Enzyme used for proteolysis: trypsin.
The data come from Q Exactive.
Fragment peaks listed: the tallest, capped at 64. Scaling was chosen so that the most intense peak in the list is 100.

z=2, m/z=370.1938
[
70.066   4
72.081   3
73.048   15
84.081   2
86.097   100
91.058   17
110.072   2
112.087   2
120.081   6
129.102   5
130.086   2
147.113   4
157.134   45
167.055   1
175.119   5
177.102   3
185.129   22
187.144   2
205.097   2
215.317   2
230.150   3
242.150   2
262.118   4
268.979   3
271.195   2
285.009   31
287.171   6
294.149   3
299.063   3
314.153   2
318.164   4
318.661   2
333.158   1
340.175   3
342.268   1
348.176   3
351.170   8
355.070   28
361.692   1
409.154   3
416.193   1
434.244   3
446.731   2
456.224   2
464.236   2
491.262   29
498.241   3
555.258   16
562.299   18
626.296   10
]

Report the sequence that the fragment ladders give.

The neutral mass calculated from the precursor m/z 370.1938 and charge 2+ is 738.373 Da.

y ladder as read from the C-terminus, with water plus a proton (19.018) as the base:
y1 147.113: +128.095 = K
y2 294.149: +147.036 = M(+15.99)
y3 351.170: +57.021 = G
y4 498.241: +147.071 = F
y5 555.258: +57.017 = G
y6 626.296: +71.038 = A
What is left from the last y ion to MH+: 113.08 = L/I

b series, N-terminal residue first, counted from a proton (1.007):
b2 185.129: +184.122 = a gap that fits A + L/I (order open)
b3 242.150: +57.021 = G

matched_peptide = LAGFGM[Oxidation]K; calculated_mass = 738.373 Da. Caveat: nothing in these steps tells L from I.

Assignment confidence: very high, 99%
Matched peaks: y1 +K = 147.113, y2 +M[Oxidation] = 294.149, y3 +G = 351.170, y4 +F = 498.241, y5 +G = 555.258, y6 +A = 626.296, b2 +LA = 185.129, b3 +G = 242.150, y1-H2O = 129.102, y1-NH3 = 130.086, y2-CH4SO = 230.150, y3-CH4SO = 287.171, y3-H2O = 333.158, y5-CH4SO = 491.262, y6-CH4SO = 562.299, a2 = 157.134, int. GF-CO = 177.102, int. GF = 205.097, int. GFG = 262.118, int. GFGM[Oxidation] = 409.154, K-NH3 immonium = 84.081, L/I immonium = 86.097, F immonium = 120.081